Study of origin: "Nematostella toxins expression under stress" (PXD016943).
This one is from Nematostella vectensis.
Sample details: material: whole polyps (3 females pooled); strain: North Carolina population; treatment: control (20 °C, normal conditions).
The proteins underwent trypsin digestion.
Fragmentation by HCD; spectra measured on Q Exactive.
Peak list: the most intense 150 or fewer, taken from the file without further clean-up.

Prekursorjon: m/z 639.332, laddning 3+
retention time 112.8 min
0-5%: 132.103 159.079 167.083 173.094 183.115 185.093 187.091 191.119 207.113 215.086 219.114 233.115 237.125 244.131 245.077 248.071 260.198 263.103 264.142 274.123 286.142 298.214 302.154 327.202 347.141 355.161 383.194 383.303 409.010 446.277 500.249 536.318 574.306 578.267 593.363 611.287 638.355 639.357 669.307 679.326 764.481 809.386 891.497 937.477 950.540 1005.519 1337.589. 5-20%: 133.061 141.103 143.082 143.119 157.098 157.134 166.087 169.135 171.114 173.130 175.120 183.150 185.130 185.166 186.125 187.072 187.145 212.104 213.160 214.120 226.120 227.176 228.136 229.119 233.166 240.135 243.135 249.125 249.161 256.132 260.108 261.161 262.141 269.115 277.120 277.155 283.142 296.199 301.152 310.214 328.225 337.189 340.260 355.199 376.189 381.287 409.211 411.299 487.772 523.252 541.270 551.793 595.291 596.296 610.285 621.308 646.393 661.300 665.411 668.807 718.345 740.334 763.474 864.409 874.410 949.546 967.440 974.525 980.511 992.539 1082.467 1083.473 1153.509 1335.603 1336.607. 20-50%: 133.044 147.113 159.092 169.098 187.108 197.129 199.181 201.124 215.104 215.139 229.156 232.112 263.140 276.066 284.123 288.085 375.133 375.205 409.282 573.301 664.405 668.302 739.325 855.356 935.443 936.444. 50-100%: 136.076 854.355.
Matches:
1) VPVIPSAVADLDESNFDK (0.99)
Chemical formula: C85H134N20O30
Monoisotopic mass: 1914.9575 Da
Bond coverage: 15 of 17
Protein: protein disulfide-isomerase (NEMVEDRAFT_v1g239368, A7RMG9)
Protein's organism: Nematostella vectensis
Observed mass: 1914.974 Da
Order taken from the database: V1-P2, P5-S6
Ion assignments: 147.113 is y1, 262.141 is y2, 409.211 is y3, 523.252 is y4, 610.285 is y5, 739.325 is y6, 854.355 is y7, 967.440 is y8, 1082.467 is y9, 1153.509 is y10, 197.129 is b2, 296.199 is b3, 409.282 is b4, 593.363 is b6, 664.405 is b7, 763.474 is b8, 949.546 is b10, 244.131 is y2-H2O, 646.393 is b7-H2O, 169.135 is a2, 381.287 is a4, 256.132 is internal-PSA, 286.142 is internal-VAD, 310.214 is internal-PVI, 355.199 is internal-PSAV, 611.287 is y5 isotope, 665.411 is b7 isotope, 740.334 is y6 isotope, 764.481 is b8 isotope, 855.356 is y7 isotope, 1083.473 is y9 isotope